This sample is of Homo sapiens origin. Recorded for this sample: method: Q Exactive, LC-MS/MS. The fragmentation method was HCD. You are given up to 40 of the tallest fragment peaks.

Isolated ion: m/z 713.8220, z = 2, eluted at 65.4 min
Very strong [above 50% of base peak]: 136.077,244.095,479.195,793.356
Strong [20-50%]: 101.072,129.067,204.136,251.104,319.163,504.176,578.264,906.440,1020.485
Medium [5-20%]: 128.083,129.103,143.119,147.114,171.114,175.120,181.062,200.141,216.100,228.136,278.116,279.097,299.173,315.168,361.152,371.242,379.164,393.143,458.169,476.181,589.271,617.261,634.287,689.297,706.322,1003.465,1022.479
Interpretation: GADYNLSQVC[Carbamidomethyl]DGK (0.99)
Mods: carbamidomethylation on C10
Elemental formula: C58H91N17O23S
Calculated mass: 1425.6194 Da
Protein match: Fatty acid synthase (FASN, P49327)
Organism: Homo sapiens
Observed mass: 1425.629 Da
Ion assignments: 793.356 y7, 136.077 Imm-Y, 479.195 y4, 244.095 b3, 578.264 y5, 906.440 y8, 1020.485 y9, 204.136 y2, 129.067 b2, 251.104 internal DY-CO, 504.176 b5-NH3, 101.072 a2, 319.163 y3, 278.116 internal YN, 129.103 y1-H2O, 706.322 y6, 617.261 b6-NH3, 689.297 y6-NH3, 228.136 internal NL, 393.143 internal DYN, 216.100 a3, 634.287 b6, 147.114 y1, 200.141 internal NL-CO, 1003.465 y9-NH3, 279.097 internal DY, 315.168 internal NLS